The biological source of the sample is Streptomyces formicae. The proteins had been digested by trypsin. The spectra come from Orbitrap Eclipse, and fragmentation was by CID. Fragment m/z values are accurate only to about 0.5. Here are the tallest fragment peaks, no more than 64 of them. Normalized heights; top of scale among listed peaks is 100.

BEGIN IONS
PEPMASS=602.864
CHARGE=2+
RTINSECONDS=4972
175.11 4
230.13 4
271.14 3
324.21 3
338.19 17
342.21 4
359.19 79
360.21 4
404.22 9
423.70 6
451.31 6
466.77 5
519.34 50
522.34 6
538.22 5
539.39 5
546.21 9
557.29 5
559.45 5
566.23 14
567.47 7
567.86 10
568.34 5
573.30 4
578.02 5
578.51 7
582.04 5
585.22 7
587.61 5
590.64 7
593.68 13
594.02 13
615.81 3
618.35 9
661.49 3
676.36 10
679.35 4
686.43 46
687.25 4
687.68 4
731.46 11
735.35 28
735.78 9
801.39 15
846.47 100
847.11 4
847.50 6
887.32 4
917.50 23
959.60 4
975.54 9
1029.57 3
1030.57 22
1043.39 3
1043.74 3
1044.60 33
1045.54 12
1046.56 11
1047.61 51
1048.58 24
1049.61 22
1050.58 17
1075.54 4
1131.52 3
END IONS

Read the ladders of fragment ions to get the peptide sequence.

A neutral mass of 1203.713 Da follows from the precursor at m/z 602.864 with charge 2+.

Stepping through the y ions from the C-terminus, beginning from water plus a proton (19.018):
y1 175.11: +156.09 = R
y3 359.19: +184.08 = maybe A + L/I, or P + S; order not shown
y(n) 686.43: +327.24 = a stretch that the mass alone does not identify
y(n) 801.39: +114.96 = D
Between the last y ion and the whole peptide (MH+): 403.33 = V with the terminal +304.21

For the b series, read from the N-terminus and start from a proton (1.007):
b1 404.22: +403.21 = V with the terminal +304.21
b2 519.34: +115.12 = D
b3 618.35: +99.01 = V
b4 731.46: +113.11 = L/I
b5 846.47: +115.01 = D
b6 917.50: +71.03 = A
b7 1030.57: +113.07 = L/I
Final b -> MH+ less water: 156.14 = R

The matched peptide reads [TMTpro]-VDVLDALR and has a calculated mass of 1203.715 Da. These steps cannot tell L from I.

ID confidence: very strong, 99%
Fragment ions: 175.11 = y1, 271.14 = y2-NH3, 342.21 = y3-NH3, 359.19 = y3, 360.21 = y3 M+1, 404.22 = b1, 519.34 = b2, 593.68 = parent-H2O++, 618.35 = b3, 686.43 = y6, 687.25 = y6 M+1, 731.46 = b4, 801.39 = y7, 846.47 = b5, 917.50 = b6, 1030.57 = b7